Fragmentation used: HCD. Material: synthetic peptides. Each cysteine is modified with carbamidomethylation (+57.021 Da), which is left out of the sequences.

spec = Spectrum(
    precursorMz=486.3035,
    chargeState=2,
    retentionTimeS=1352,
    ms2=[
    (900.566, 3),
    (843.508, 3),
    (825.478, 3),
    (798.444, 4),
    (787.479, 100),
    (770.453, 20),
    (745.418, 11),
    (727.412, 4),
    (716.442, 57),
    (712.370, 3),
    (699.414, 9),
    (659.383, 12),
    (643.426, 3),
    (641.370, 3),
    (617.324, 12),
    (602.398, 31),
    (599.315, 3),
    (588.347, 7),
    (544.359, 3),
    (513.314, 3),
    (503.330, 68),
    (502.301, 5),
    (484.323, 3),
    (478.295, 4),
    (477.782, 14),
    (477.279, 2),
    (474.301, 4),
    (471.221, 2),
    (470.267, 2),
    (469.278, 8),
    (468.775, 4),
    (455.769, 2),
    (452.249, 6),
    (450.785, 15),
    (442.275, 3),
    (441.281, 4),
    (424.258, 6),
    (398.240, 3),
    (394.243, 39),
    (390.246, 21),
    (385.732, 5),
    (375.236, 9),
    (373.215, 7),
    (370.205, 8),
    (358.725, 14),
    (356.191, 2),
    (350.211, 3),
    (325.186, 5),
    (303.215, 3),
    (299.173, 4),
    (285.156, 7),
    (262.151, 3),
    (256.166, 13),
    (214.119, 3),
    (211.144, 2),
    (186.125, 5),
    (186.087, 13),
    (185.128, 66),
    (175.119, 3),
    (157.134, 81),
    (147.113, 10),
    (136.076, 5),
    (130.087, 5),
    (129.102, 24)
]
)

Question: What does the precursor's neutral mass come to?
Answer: Applying (m/z − 1.00728) × 2 yields 970.592 Da.

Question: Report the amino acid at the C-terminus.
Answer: Lysine (K)

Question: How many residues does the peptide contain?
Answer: A total of 9 residues.

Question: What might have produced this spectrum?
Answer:
1. ALANVISRK [0.99]

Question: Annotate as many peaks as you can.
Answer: 129.102 -> y1-H2O, 130.087 -> y1-NH3, 147.113 -> y1, 157.134 -> a2, 185.128 -> b2, 186.087 -> int. AN, 186.125 -> int. NV-CO, 214.119 -> int. NV, 256.166 -> b3, 285.156 -> int. ANV, 299.173 -> int. LAN, 303.215 -> y2, 350.211 -> y6-NH3(2+), 358.725 -> y6(2+), 370.205 -> b4, 385.732 -> y7-NH3(2+), 390.246 -> y3, 394.243 -> y7(2+), 398.240 -> int. LANV, 441.281 -> a5, 442.275 -> y8-NH3(2+), 450.785 -> y8(2+), 452.249 -> b5-NH3, 469.278 -> b5, 503.330 -> y4, 602.398 -> y5, 699.414 -> y6-NH3, 716.442 -> y6, 770.453 -> y7-NH3, 787.479 -> y7, 900.566 -> y8

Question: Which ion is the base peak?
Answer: Peak at m/z 787.479, assigned y7: the last 7 residues (ANVISRK), charge 1+.

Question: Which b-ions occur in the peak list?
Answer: b2, b3, b4 and b5.

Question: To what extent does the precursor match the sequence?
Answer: By calculation the m/z is 486.3035, which means an error of +0.1 ppm.

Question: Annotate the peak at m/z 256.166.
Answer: The ion b3 gives the peak at m/z 256.166; it corresponds to the first 3 residues (ALA), charge 1+.